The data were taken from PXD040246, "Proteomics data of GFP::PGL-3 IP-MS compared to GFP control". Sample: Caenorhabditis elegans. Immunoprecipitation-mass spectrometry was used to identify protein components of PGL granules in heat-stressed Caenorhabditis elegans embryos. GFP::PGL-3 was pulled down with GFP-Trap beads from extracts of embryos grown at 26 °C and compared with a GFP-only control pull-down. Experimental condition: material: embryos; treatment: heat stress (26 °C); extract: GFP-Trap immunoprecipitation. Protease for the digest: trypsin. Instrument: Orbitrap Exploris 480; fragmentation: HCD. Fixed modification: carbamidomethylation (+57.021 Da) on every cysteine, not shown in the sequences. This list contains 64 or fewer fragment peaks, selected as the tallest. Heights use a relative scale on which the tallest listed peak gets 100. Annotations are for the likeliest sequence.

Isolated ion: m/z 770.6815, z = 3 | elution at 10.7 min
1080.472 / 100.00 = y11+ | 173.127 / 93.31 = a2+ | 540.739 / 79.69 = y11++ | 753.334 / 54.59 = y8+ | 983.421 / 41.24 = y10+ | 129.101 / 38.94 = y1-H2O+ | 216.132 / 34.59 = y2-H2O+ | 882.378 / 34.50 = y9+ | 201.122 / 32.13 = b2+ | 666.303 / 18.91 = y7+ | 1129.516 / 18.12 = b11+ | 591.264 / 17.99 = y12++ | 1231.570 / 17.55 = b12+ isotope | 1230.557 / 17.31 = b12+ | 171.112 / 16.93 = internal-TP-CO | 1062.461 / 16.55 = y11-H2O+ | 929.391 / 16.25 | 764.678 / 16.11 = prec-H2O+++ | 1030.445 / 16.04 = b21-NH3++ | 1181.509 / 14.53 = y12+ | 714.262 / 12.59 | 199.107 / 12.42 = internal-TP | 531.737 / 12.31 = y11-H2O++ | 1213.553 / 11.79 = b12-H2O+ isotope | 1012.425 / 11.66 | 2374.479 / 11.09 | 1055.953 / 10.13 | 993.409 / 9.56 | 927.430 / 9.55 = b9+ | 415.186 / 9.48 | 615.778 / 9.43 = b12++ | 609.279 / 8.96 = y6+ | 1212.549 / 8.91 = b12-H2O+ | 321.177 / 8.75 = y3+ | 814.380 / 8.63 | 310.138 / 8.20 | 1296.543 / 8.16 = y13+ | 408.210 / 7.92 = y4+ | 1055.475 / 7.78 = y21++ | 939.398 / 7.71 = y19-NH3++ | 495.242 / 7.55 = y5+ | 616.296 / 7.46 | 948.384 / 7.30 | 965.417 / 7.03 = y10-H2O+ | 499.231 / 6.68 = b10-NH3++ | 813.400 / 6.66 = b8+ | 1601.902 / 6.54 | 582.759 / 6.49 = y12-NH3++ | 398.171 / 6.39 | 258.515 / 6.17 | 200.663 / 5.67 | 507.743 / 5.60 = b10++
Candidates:
- SISKPEGNNSDTPTESGNSSSSK: 99%
Modified residues: none; Error: -1.2 ppm; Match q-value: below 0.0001; Organism: Caenorhabditis elegans; Observed mass: 2309.023 Da; Order not fixed by the main ion series: S1-I2, S3-N8, S21-K23